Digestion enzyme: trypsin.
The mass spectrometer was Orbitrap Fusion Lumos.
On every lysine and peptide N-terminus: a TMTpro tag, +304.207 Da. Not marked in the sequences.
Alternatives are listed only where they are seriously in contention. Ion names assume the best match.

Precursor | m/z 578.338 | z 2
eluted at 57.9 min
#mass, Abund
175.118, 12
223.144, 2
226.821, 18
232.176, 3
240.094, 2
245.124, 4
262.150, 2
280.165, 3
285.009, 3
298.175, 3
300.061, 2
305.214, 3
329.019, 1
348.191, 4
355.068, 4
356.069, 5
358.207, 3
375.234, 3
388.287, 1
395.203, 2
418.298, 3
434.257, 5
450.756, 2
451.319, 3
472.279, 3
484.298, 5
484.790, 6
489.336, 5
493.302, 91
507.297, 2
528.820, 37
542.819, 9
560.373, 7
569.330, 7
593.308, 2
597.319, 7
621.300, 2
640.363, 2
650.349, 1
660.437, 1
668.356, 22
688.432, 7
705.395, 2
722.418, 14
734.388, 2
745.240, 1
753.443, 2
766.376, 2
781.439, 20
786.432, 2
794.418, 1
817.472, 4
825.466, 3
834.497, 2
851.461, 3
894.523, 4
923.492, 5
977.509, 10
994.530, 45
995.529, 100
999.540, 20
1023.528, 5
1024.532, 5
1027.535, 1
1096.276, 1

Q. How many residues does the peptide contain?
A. Residues: 7.

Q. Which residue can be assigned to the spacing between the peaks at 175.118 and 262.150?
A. A difference of 87.032 is observed; it matches serine (S), residue mass 87.032.

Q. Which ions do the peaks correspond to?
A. y1 175.118; y2-17 245.124; y2 262.150; whole tag 305.214; y3-17 358.207; y3 375.234; b1 434.257; prec-18^2+ 569.330; b2 597.319; a3 640.363; b3-18 650.349; b3 668.356; y6-17 705.395; y6 722.418; a4 753.443; b4 781.439; b5 894.523

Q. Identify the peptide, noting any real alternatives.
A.
* EYALLSR, 0.99